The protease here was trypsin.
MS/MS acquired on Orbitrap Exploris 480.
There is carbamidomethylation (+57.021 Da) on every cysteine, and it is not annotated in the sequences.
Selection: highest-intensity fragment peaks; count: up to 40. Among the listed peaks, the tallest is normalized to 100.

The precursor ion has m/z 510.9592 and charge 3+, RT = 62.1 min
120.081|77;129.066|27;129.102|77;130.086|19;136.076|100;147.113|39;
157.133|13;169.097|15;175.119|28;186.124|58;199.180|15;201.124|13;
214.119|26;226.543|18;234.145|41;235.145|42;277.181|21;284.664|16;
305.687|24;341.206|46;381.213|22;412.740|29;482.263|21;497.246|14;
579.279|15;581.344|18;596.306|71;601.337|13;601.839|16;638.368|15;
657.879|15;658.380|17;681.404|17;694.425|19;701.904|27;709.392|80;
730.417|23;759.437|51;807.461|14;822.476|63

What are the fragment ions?
147.113 = y1 +K | 234.145 = y2 +S | 381.213 = y3 +F | 482.263 = y4 +T | 701.904 = y12++ | 730.417 = y13++ +G | 129.066 = b2 +AG | 497.246 = b5 +PDR | 709.392 = b7 +VI | 822.476 = b8 +L | 129.102 = y1-H2O | 130.086 = y1-NH3 | 681.404 = a7 | 581.344 = internal PDRVI | 694.425 = internal PDRVIL | 120.081 = imm. F

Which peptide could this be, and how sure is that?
{"AGPDRVILLNTFSK": "very high"}

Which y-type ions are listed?
y1, y2, y3, y4, y12 and y13.

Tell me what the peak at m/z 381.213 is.
The peak at m/z 381.213 comes from y3, that is, the last 3 residues (FSK), charge 1+.

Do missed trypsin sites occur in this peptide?
It contains 1, located after R5.

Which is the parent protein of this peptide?
Transcriptional regulator with HTH domain and aminotransferase domain (Ferpe_0343, H9UAE1), residues 233 to 246.